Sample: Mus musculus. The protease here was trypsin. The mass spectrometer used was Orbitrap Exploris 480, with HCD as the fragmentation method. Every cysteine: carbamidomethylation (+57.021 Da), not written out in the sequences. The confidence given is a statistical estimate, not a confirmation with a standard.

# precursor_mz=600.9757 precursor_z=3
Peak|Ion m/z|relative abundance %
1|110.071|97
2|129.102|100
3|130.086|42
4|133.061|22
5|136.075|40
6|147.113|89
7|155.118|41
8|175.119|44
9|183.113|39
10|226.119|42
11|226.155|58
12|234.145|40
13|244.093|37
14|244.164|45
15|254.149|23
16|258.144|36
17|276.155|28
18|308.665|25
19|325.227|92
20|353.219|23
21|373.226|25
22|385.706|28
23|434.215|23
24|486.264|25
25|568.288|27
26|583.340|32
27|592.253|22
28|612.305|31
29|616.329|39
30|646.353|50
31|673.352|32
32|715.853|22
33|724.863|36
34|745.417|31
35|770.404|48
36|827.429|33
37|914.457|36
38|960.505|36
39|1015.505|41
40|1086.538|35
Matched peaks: {"immonium H": 110.071, "y1-H2O": 129.102, "y1-NH3": 130.086, "y1": 147.113, "internal T[-18.0106]V-CO": 155.118, "internal T[-18.0106]V": 183.113, "internal PQ": 226.119, "a3": 226.155, "y2": 234.145, "b3": 254.149, "y6^2+": 308.665, "b4": 353.219, "y8^2+": 385.706, "internal PQHA": 434.215, "y13^2+": 612.305, "y6": 616.329, "y7": 673.352, "y15-H2O^2+": 715.853, "y15^2+": 724.863, "y8": 770.404, "y9": 827.429, "y10": 914.457, "y11": 1015.505, "y12": 1086.538}
Sequence: VAT[-18.0106]VPQHATSGPGPADVSK (favoured, 80%)
Neutral mass: 1799.905 Da